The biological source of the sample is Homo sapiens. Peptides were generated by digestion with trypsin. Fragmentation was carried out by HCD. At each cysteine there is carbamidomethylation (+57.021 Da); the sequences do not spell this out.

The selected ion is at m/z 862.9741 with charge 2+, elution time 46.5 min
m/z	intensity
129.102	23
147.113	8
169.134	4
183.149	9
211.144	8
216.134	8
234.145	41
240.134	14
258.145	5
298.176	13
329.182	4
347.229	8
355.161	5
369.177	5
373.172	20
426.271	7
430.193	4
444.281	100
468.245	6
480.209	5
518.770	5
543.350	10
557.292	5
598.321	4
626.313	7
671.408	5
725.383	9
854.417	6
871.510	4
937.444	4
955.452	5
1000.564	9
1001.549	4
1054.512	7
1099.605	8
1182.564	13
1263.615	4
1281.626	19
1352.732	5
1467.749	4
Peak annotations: 147.11 y1 | 234.15 y2 | 347.23 y3 | 444.28 y4 | 543.35 y5 | 671.41 y6 | 1000.56 y9 | 258.15 b2 | 373.17 b3 | 430.19 b4 | 626.31 b6 | 725.38 b7 | 854.42 b8 | 129.10 y1-H2O | 216.13 y2-H2O | 426.27 y4-H2O | 240.13 b2-H2O | 355.16 b3-H2O | 518.77 b10-H2O++ | 598.32 a6 | 183.15 int. PL-CO | 211.14 int. PL | 298.18 int. PLS | 329.18 int. TVQ | 369.18 int. N(deam)GPV
Peptide: KEN(deam)GPVVETVQVPLSK (confidence 99%)
Modifications: deamidation on N3 | Precursor mass error: -1.1 ppm | From protein: Polyribonucleotide nucleotidyltransferase 1, mitochondrial (PNPT1, Q8TCS8) | Residues: 601-616 | Protein's organism: Homo sapiens | Precursor neutral mass: 1723.934 Da